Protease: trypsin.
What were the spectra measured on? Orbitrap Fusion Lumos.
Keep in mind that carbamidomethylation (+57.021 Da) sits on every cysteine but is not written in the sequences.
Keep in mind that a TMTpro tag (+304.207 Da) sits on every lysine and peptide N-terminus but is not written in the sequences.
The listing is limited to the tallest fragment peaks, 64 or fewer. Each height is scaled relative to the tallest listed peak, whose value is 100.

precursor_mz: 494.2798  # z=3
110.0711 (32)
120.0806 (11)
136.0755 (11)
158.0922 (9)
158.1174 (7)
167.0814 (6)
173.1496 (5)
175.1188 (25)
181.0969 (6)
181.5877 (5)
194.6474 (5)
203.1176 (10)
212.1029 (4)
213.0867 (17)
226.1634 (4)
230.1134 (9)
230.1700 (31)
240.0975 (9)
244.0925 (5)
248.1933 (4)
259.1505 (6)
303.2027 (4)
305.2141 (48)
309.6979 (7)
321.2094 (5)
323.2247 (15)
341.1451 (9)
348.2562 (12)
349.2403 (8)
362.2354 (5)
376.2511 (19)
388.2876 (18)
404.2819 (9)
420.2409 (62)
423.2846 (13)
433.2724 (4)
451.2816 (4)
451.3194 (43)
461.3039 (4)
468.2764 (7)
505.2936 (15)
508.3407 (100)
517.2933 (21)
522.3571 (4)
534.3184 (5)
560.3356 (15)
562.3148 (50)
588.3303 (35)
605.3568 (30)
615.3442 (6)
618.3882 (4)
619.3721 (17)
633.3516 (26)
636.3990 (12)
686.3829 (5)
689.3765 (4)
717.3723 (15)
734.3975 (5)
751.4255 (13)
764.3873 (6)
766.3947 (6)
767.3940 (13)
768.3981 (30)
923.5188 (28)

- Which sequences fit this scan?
  DPAEQQGK
Confidence: 0.99
Other possibilities: none in contention

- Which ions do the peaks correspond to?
  226.16 -> y1++, 305.21 -> cleaved tag, 420.24 -> b1, 451.32 -> y1, 508.34 -> y2, 517.29 -> b2, 560.34 -> a3, 588.33 -> b3, 618.39 -> y3-H2O, 619.37 -> y3-NH3, 636.40 -> y3, 689.38 -> a4, 717.37 -> b4